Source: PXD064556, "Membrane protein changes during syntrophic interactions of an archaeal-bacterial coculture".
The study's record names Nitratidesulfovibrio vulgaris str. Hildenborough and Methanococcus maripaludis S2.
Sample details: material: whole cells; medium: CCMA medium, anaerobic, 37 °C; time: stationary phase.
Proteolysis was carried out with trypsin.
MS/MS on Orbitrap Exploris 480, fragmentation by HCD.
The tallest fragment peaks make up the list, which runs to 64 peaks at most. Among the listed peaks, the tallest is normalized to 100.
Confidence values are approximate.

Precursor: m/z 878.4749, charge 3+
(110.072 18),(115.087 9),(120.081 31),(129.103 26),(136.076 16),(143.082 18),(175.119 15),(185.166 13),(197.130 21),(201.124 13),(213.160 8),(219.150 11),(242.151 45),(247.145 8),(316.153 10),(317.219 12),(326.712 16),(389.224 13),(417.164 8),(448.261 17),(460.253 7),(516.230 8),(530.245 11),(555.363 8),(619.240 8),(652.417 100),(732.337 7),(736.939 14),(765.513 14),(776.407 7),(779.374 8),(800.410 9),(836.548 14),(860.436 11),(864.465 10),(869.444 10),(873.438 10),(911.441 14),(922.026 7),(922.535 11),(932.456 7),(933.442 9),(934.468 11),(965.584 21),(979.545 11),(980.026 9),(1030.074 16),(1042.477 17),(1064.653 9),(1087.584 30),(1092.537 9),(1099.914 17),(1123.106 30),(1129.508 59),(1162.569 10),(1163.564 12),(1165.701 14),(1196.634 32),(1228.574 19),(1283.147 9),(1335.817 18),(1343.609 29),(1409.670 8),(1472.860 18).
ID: AAVFADTDAEAVHGLTVEALPPVLAR - 99%
PTMs: none | Calculated monoisotopic mass: 2632.3861 Da | Bond coverage: 17 of 25 | Order not shown by the fragments: A9-V12, G14-L15, P22-A25
Matched peaks:
* 652.417 = y(6)
* 242.151 = b(3)
* 1196.634 = y(23)²⁺
* 120.081 = immonium F
* 1087.584 = y(21)²⁺
* 1123.106 = y(22)²⁺
* 965.584 = y(9)
* 197.130 = internal PV
* 1335.817 = y(13)
* 143.082 = b(2)
* 1472.860 = y(14)
* 110.072 = immonium H
* 326.712 = y(6)²⁺
* 1030.074 = y(20)²⁺
* 175.119 = y(1)
* 736.939 = y(14)²⁺
* 836.548 = y(8)
* 765.513 = y(7)
* 1165.701 = y(11)
* 389.224 = b(4)
* 185.166 = internal VL-CO
* 922.535 = y(18)²⁺ iso1
* 219.150 = internal VF-CO
* 979.545 = y(19)²⁺
* 115.087 = a(2)
* 1064.653 = y(10)
* 417.164 = internal TDAE
* 247.145 = internal VF
* 555.363 = y(5)
* 213.160 = internal VL
* 460.253 = b(5)
* 922.026 = y(18)²⁺
Further peaks fit a co-eluting peptide: ISDVDVSMEMTEFVR [z=2] - b(2) 201.124, b(3) 316.153, b(5) 530.245, y(7) 911.441, y(8) 1042.477, y(9) 1129.508, y(10) 1228.574, y(11) 1343.609